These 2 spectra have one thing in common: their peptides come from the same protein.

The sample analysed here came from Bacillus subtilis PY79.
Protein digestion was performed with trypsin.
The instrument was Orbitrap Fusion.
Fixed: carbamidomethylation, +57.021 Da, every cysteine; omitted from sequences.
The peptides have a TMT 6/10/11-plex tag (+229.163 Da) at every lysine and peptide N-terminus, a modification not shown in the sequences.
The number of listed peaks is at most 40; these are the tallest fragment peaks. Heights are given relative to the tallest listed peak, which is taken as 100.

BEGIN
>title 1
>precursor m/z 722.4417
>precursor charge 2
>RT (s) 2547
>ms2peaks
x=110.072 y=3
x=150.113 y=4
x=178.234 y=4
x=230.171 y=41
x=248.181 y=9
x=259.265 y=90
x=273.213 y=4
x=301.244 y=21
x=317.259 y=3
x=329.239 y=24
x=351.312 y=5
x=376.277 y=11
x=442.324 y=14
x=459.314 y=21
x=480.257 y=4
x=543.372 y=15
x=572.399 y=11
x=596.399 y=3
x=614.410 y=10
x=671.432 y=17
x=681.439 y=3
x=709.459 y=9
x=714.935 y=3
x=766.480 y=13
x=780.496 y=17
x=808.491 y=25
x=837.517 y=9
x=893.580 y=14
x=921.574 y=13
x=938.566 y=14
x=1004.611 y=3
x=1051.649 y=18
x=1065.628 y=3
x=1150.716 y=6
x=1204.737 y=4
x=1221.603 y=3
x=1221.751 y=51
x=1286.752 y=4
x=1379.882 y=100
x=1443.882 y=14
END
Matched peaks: y1 (376.277), b1 (329.239), b2 (442.324), b3 (543.372), b4 (614.410), b5 (671.432), b6 (808.491), b7 (921.574), y2-64 (459.314), y3-64 (572.399), y4-64 (709.459), y5-64 (766.480), y6-64 (837.517), y7-64 (938.566), y8-64 (1051.649), b4-18 (596.399), b8-64 (1004.611), a1 (301.244), a6 (780.496), a7 (893.580), precursor (1443.882), imm H (110.072), tag ion (230.171)
Peptide call: VLTAGHIM(ox)K
P(correct): 0.99
Other contenders: none found

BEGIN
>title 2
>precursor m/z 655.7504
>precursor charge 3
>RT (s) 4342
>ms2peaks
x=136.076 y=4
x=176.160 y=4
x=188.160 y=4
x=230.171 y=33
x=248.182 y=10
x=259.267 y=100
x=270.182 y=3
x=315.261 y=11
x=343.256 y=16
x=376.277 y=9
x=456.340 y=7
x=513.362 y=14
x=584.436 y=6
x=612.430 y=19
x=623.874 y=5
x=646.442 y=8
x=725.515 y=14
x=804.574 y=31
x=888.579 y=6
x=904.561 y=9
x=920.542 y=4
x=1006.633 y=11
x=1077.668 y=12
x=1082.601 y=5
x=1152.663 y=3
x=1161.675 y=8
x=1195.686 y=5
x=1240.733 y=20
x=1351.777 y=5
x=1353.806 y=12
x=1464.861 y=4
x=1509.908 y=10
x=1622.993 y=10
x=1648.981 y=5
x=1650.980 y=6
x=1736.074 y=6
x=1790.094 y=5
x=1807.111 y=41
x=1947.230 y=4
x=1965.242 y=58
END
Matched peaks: y1 (376.277), y3 (804.574), y5 (1006.633), y6 (1077.668), y7 (1240.733), y10 (1509.908), y11 (1622.993), b1 (343.256), b2 (456.340), b3 (513.362), b4 (612.430), b5 (725.515), b6 (888.579), b9 (1161.675), a1 (315.261), a4 (584.436), precursor (1965.242), internal-LGV (270.182), imm Y (136.076), tag ion (230.171)
Peptide call: LLGVIYASDAKK
P(correct): 0.99
Other contenders: none found

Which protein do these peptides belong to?
Glycine betaine transport ATP-binding protein OpuAA (opuAA, P46920).

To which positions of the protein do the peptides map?
VLTAGHIMK (278-286), LLGVIYASDAKK (321-332).

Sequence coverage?
21 out of 418 residues (5%).